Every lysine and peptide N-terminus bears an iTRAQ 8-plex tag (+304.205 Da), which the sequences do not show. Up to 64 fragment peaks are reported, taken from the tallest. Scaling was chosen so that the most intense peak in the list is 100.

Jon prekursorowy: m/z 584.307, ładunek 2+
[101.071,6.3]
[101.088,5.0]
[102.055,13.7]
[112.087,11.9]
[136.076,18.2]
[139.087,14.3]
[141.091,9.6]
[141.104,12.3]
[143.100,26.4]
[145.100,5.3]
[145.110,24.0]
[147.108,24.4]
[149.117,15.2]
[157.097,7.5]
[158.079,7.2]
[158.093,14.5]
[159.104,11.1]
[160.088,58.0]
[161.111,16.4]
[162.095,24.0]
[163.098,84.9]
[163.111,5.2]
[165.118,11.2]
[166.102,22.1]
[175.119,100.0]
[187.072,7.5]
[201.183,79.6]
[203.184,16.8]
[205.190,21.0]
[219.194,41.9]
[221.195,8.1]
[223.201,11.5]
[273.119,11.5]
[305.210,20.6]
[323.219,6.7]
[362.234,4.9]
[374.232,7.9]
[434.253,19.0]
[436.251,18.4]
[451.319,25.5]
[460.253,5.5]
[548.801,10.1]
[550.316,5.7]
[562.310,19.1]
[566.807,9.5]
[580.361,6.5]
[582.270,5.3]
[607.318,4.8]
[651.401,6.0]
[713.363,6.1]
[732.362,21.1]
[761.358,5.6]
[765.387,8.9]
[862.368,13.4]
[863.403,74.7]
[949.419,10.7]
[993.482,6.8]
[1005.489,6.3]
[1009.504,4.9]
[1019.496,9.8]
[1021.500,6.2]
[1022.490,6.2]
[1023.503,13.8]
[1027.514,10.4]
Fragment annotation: 175.119 y1 | 460.253 y4 | 732.362 y7 | 436.251 b1 | 607.318 b3 | 765.387 b5 | 993.482 b7 | 158.093 y1-NH3 | 273.119 y2-NH3 | 112.087 immonium R-NH3 | 305.210 cleaved tag
Best hit: MGNTGLDR
Match probability: 0.95
PTMs: only the fixed ones
Molecular formula: C40[13C]7H82N15[15N]O16S
Bond coverage: 5 of 7
Organism: Acanthochromis polyacanthus
Order not fixed by the main ion series: G2-N3, L6-D7

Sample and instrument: Sample: Acanthochromis polyacanthus. Sample conditions: material: whole brain; time: juvenile, 5 weeks old; extract: protein, tryptic peptides, SCX fractionated; mixed channels: control and elevated CO2 (short-term, long-term, inter-generational) for sensitive and tolerant parental phenotypes. The protease here was trypsin. Tandem mass spectra were obtained on Q Exactive HF.